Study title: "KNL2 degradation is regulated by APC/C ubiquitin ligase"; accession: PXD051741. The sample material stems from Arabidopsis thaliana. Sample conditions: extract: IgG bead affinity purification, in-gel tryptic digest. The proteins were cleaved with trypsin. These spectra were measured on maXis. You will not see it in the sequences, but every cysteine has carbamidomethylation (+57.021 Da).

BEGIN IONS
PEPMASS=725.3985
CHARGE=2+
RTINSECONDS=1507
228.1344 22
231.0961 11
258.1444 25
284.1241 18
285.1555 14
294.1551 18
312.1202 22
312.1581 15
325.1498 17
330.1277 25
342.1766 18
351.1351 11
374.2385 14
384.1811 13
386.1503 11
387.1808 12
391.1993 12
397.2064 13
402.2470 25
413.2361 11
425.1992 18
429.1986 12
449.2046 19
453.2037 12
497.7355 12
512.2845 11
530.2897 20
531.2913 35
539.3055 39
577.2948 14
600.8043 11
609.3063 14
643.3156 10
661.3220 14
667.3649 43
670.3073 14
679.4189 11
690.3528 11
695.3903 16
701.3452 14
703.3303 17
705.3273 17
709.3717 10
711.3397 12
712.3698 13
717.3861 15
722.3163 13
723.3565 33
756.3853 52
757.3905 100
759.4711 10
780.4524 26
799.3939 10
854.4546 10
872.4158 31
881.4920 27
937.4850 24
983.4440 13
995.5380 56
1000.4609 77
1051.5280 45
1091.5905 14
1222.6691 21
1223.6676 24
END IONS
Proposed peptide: VQNLNTLQHNLR
Certainty: 99%
Modifications: none; Chemical formula: C61H104N22O19; Precursor mass error: -1.6 ppm; Explained intensity: 25%; Bonds covered: 8 of 11; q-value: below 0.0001; From protein: Sucrose synthase (C24_LOCUS14519, A0A5S9XHE2); Species: Arabidopsis thaliana; Precursor neutral mass: 1448.782 Da; Order taken from the database: V1-Q2, N10-R12
Annotated peaks: y3 (402.25); y4 (539.31); y5 (667.36); y6 (780.45); y7 (881.49); y8 (995.54); y10 (1222.67); b2 (228.13); b3 (342.18); y9-NH3 (1091.59); b3-NH3 (325.15); y10 iso1 (1223.67)